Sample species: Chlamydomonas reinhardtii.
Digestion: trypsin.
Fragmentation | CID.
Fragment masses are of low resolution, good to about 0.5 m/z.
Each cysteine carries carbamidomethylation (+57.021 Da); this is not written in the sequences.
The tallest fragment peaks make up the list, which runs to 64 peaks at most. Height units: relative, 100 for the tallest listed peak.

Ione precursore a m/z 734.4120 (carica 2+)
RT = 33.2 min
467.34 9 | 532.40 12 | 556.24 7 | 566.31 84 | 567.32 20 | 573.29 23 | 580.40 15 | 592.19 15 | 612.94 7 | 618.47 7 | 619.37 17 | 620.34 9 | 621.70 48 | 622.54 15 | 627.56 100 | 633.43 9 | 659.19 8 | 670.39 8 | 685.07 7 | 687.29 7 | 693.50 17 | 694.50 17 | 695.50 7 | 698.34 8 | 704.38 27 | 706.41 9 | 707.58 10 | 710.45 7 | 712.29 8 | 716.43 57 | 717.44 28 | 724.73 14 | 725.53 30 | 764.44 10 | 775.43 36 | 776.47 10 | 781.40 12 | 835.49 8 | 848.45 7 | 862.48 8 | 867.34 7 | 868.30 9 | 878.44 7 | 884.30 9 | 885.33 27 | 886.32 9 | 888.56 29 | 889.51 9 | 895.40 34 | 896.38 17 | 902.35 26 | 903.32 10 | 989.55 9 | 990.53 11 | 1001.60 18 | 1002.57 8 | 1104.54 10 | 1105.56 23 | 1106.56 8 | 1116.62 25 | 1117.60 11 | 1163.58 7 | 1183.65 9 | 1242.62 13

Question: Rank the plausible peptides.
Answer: TLHDLLAATAEGKK
ID confidence: high, 99%

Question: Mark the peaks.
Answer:
m/z 532.40: y5
m/z 633.43: y6 +T
m/z 704.38: y7 +A
m/z 775.43: y8 +A
m/z 888.56: y9 +L
m/z 1001.60: y10 +L
m/z 1116.62: y11 +D
m/z 627.56: y12^2 +H
m/z 467.34: b4
m/z 580.40: b5 +L
m/z 693.50: b6 +L
m/z 764.44: b7 +A
m/z 835.49: b8 +A
m/z 687.29: y7-NH3
m/z 618.47: y12-H2O^2
m/z 989.55: b10-H2O
m/z 725.53: precursor-H2O^2
m/z 776.47: y8+i
m/z 889.51: y9+i
m/z 1002.57: y10+i
m/z 1117.60: y11+i

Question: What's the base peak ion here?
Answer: That's y12^2 at m/z 627.56, in other words the last 12 residues (HDLLAATAEGKK), charge 2+.

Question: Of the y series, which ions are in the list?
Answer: y5, y6, y7, y8, y9, y10, y11 and y12.